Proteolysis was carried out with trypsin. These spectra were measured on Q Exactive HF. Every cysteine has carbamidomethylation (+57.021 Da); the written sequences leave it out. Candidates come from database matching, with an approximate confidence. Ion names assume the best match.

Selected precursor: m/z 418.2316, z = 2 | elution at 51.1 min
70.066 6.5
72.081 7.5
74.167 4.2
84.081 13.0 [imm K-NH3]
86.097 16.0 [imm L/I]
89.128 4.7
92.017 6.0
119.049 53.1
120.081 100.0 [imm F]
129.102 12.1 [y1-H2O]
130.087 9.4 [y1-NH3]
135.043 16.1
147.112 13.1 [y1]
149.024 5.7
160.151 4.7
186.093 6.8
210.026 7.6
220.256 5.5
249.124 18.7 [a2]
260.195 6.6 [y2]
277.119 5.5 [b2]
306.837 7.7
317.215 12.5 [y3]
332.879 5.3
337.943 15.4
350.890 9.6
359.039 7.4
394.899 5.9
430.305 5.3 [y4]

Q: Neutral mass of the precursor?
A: 834.449 Da, i.e. (m/z − 1.00728) × 2.

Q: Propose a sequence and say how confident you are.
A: FEELGLK (0.98)